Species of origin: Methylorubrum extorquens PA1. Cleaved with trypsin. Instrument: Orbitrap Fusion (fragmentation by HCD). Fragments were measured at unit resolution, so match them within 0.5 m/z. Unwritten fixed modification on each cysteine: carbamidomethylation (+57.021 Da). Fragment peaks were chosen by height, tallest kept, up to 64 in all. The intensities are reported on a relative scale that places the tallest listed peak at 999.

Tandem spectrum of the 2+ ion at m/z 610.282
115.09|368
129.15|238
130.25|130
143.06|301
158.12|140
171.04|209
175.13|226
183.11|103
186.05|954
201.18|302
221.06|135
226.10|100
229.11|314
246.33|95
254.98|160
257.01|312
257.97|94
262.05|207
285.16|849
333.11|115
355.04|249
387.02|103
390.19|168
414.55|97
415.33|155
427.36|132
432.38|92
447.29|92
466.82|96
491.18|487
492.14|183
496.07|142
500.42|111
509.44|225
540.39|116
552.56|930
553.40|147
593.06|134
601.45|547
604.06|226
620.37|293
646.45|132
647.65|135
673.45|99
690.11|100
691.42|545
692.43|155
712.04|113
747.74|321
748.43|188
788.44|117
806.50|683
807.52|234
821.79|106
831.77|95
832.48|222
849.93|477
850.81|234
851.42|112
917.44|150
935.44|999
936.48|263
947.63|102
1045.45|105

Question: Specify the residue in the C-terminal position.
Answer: The residue is arginine (R).

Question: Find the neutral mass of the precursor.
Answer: Using (m/z − 1.00728) × 2, the mass is 1218.549 Da.

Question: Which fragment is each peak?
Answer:
115.09 → b1
158.12 → a2 or y1-NH3
175.13 → y1
186.05 → b2
262.05 → y2
285.16 → b3
390.19 → y3
491.18 → y4
492.14 → y4 iso1
601.45 → p-H2O^2
620.37 → y5
691.42 → y6
692.43 → y6 iso1
806.50 → y7
807.52 → y7 iso1
917.44 → y8-H2O
935.44 → y8
936.48 → y8 iso1
1045.45 → b10

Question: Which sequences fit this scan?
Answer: [Carbamyl]-AAVEDAETQSR
Match probability: 0.90